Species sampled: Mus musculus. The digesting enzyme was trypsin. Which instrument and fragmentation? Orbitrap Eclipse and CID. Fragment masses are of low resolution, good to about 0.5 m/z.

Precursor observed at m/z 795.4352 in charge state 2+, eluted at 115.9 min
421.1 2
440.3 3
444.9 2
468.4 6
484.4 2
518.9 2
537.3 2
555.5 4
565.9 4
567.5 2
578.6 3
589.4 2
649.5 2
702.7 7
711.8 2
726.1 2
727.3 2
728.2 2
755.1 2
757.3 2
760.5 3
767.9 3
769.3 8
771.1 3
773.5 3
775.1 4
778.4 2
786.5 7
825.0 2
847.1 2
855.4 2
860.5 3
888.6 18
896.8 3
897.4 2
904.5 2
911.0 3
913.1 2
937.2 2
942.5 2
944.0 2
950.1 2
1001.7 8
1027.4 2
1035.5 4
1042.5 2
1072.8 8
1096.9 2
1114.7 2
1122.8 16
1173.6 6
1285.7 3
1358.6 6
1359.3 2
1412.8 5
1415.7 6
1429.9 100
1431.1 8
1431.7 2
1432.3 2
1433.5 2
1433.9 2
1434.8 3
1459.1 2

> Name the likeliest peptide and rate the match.
(+304.21)-YSFWLATIER
ID confidence: very strong
Competing matches: none close

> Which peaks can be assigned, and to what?
a1 440.3 | b1 468.4 | b2 555.5 | y5 589.4 | a4 860.5 | b4 or y7 888.6 | b5 1001.7 | b6 1072.8 | y9 1122.8 | b7 1173.6 | b9 1415.7

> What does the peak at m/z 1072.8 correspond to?
mz=1072.8; ion=b6; description=the first 6 residues (YSFWLA), charge 1+

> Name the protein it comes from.
Collagen alpha-1(IV) chain (Col4a1, P02463), residues 1629 to 1638.

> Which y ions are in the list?
y5 and y9.

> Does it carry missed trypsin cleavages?
Missed sites: 0.